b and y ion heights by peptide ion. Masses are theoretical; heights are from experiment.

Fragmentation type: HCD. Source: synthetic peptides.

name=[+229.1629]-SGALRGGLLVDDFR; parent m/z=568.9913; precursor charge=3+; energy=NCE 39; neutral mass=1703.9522
Ion m/z | relative abundance | annotation
:--- | :--- | :---
175.119 | 0.13 | y1
317.202 | 0.01 | b1
322.187 | 1.00 | y2
357.727 | 0.04 | b5^2
374.224 | 0.01 | b2
437.214 | 0.08 | y3
445.261 | 0.07 | b3
471.290 | 0.03 | b8^2
527.832 | 0.07 | b9^2
552.241 | 0.02 | y4
558.345 | 0.03 | b4
577.366 | 0.03 | b10^2
634.880 | 0.12 | b11^2
651.310 | 0.04 | y5
692.393 | 0.34 | b12^2
764.394 | 0.03 | y6
765.927 | 0.01 | b13^2
991.521 | 0.02 | y9

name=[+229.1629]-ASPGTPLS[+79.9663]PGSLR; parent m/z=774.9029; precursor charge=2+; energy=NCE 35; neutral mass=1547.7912
Ion m/z | relative abundance | annotation
:--- | :--- | :---
175.119 | 0.47 | y1
288.203 | 0.12 | y2
301.207 | 0.56 | b1
375.235 | 0.05 | y3
388.239 | 0.77 | b2
432.257 | 0.04 | y4
529.309 | 1.00 | y5
542.314 | 0.10 | b4
643.361 | 0.48 | b5
853.498 | 0.05 | b7

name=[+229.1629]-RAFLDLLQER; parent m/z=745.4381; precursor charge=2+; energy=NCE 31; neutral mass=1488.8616
Ion m/z | relative abundance | annotation
:--- | :--- | :---
175.119 | 0.43 | y1
386.271 | 0.14 | b1
658.388 | 1.00 | y5
832.488 | 0.86 | b5
1104.605 | 0.21 | y9
1315.757 | 0.29 | b9

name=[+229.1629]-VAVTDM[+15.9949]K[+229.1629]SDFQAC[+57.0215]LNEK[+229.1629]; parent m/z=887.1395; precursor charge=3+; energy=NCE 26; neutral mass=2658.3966
Ion m/z | relative abundance | annotation
:--- | :--- | :---
329.239 | 0.76 | b1
376.276 | 0.71 | y1
400.276 | 0.57 | b2
499.344 | 0.38 | b3
505.318 | 0.29 | y2
600.392 | 0.14 | b4
619.361 | 0.43 | y3
711.389 | 0.38 | b9^2
715.419 | 1.00 | b5
732.445 | 0.29 | y4
784.923 | 0.10 | b10^2
848.953 | 0.19 | b11^2
862.454 | 0.05 | b6
884.471 | 0.10 | b12^2
892.476 | 0.43 | y5
899.482 | 0.14 | y11^2
963.513 | 0.52 | y6
973.000 | 0.19 | y12^2
1030.513 | 0.05 | y13^2
1081.037 | 0.05 | y14^2
1091.572 | 0.19 | y7
1142.571 | 0.10 | b16^2
1166.090 | 0.10 | y16^2
1238.640 | 0.62 | y8
1353.667 | 0.14 | y9
1440.699 | 0.14 | y10

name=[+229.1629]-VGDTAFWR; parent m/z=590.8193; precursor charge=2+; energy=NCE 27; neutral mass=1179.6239
Ion m/z | relative abundance | annotation
:--- | :--- | :---
175.119 | 0.40 | y1
329.239 | 0.24 | b1
361.198 | 0.05 | y2
386.260 | 0.02 | b2
501.287 | 1.00 | b3
508.267 | 0.02 | y3
579.304 | 0.02 | y4
602.335 | 0.05 | b4
673.372 | 0.17 | b5
680.352 | 0.67 | y5
820.440 | 0.29 | b6
852.400 | 0.12 | y7
1006.520 | 0.12 | b7

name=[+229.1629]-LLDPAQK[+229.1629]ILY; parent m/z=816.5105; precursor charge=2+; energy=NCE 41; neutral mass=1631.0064
Ion m/z | relative abundance | annotation
:--- | :--- | :---
343.254 | 0.36 | b1
456.338 | 0.18 | b2
571.365 | 1.00 | b3
612.889 | 0.23 | b7^2
668.418 | 0.03 | b4
669.431 | 0.07 | b8^2
725.974 | 0.04 | b9^2
765.507 | 0.09 | y4
867.514 | 0.09 | b6
893.566 | 0.05 | y5
964.603 | 0.02 | y6
1061.656 | 0.31 | y7
1176.683 | 0.03 | y8
1289.767 | 0.02 | y9

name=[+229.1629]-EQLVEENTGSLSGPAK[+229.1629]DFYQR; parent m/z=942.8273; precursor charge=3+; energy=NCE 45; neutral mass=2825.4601
Ion m/z | relative abundance | annotation
:--- | :--- | :---
175.119 | 0.31 | y1
303.178 | 0.06 | y2
359.213 | 0.59 | b1
466.241 | 0.08 | y3
487.271 | 1.00 | b2
543.301 | 0.01 | y6^2
600.355 | 0.84 | b3
613.309 | 0.56 | y4
655.856 | 0.02 | y9^2
699.424 | 0.48 | b4
728.336 | 0.07 | y5
828.466 | 0.40 | b5
957.509 | 0.19 | b6
1071.552 | 0.08 | b7
1085.594 | 0.02 | y6
1156.631 | 0.03 | y7
1172.600 | 0.02 | b8
1229.621 | 0.02 | b9
1253.684 | 0.05 | y8
1310.705 | 0.04 | y9
1316.653 | 0.01 | b10
1397.737 | 0.06 | y10
1654.875 | 0.02 | y13

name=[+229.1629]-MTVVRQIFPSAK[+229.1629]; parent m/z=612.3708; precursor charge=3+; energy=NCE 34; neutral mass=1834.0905
Ion m/z | relative abundance | annotation
:--- | :--- | :---
316.202 | 0.25 | y4^2
361.211 | 0.11 | b1
376.276 | 0.13 | y1
389.737 | 0.09 | y5^2
408.752 | 0.34 | b5^2
447.313 | 0.09 | y2
462.258 | 0.06 | b2
472.781 | 0.14 | b6^2
529.323 | 0.17 | b7^2
534.345 | 0.14 | y3
561.327 | 0.20 | b3
588.359 | 0.03 | y8^2
602.857 | 0.46 | b8^2
631.398 | 1.00 | y4
637.893 | 0.06 | y9^2
651.384 | 0.04 | b9^2
660.395 | 0.17 | b4
687.427 | 0.08 | y10^2
694.900 | 0.05 | b10^2
730.418 | 0.06 | b11^2
737.951 | 0.28 | y11^2
778.466 | 0.23 | y5
816.496 | 0.04 | b5
891.550 | 0.04 | y6
1019.609 | 0.07 | y7
1057.639 | 0.04 | b7
1204.707 | 0.03 | b8

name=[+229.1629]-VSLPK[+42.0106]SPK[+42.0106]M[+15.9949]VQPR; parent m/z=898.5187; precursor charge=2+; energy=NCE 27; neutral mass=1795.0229
Ion m/z | relative abundance | annotation
:--- | :--- | :---
272.172 | 0.09 | y2
329.239 | 0.56 | b1
400.230 | 0.06 | y3
416.271 | 0.42 | b2
499.299 | 0.03 | y4
529.355 | 1.00 | b3
575.855 | 0.02 | b8^2
626.407 | 0.02 | b4
634.345 | 0.12 | y10^2
690.887 | 0.02 | y11^2
796.513 | 0.13 | b5
883.545 | 0.24 | b6
913.492 | 0.10 | y7
1000.524 | 0.08 | y8
1267.683 | 0.38 | y10
1380.767 | 0.03 | y11
1467.799 | 0.09 | y12

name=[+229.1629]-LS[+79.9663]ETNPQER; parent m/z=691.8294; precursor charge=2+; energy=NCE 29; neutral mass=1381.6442
Ion m/z | relative abundance | annotation
:--- | :--- | :---
175.119 | 0.89 | y1
304.162 | 0.12 | y2
343.254 | 0.58 | b1
432.220 | 0.02 | y3
510.253 | 0.27 | b2
529.273 | 1.00 | y4
639.295 | 0.19 | b3
740.343 | 0.08 | b4
744.363 | 0.44 | y6
854.386 | 0.39 | b5
873.406 | 0.60 | y7
1079.497 | 0.05 | b7
1208.540 | 0.12 | b8